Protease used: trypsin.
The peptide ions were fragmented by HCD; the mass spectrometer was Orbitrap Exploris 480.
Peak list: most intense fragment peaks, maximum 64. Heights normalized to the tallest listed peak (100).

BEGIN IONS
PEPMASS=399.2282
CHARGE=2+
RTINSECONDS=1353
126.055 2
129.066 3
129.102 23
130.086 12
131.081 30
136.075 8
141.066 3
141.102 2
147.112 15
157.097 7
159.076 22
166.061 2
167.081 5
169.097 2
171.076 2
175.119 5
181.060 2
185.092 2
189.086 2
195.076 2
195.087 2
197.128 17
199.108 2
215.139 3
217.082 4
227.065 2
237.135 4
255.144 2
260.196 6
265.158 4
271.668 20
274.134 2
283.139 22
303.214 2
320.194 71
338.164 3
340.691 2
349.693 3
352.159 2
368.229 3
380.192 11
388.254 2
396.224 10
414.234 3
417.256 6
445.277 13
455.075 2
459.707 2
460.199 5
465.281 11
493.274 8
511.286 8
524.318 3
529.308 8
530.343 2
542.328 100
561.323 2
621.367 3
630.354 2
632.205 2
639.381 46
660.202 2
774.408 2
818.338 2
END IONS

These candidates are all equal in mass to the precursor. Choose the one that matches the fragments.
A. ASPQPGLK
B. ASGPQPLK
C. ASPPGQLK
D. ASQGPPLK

C: ASPPGQLK.

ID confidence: confident, 99%
Marked peaks:
542.33 → y5
320.19 → y6++
639.38 → y6
131.08 → a2
129.10 → y1-H2O
159.08 → b2
283.14 → internal PGQ
271.67 → y5++
147.11 → y1
445.28 → y4
130.09 → y1-NH3
380.19 → internal PPGQ
396.22 → internal PGQL
493.27 → internal PPGQL
157.10 → internal SP-CO
260.20 → y2
167.08 → internal SP-H2O
141.07 → b2-H2O
185.09 → internal SP
388.25 → y3